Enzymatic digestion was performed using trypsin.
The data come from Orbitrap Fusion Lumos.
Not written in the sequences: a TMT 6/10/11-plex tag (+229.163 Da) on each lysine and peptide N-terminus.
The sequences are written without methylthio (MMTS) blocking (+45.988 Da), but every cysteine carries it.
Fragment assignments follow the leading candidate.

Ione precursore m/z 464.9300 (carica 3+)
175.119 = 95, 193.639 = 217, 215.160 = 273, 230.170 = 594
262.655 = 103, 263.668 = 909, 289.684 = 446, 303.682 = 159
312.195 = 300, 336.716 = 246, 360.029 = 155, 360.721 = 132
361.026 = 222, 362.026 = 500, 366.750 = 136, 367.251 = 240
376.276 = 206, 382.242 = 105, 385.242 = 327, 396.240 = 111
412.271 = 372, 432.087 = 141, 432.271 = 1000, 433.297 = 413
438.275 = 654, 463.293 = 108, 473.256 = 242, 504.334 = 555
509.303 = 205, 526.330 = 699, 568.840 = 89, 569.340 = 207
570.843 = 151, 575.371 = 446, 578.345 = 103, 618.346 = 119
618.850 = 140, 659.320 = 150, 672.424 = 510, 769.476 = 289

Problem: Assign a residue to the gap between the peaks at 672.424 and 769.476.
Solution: The observed gap, 97.052, agrees with the residue mass of proline (P), 97.053.

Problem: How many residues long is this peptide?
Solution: Its length is 9 residues.

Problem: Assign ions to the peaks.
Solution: y1 = 376.276, y2 = 433.297, y3 = 504.334, y4 = 575.371, y5 = 672.424, y5^2 = 336.716, y6 = 769.476, y6^2 = 385.242, b1^2 = 193.639, b3-H3PO4 = 526.330, b3-H3PO4^2 = 263.668, b4-H3PO4^2 = 312.195, b5-H3PO4^2 = 360.721, b6-H3PO4^2 = 396.240, parent-H3PO4^3 = 432.271, whole tag = 230.170

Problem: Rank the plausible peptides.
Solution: RAS[Phospho]PPAAGK
Estimated probability: 0.99

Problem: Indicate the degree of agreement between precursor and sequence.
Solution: The calculated m/z comes out at 464.9303, for an error of -0.7 ppm.

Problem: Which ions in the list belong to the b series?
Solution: b1.

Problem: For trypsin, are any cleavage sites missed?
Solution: Total missed: 1 (after R1).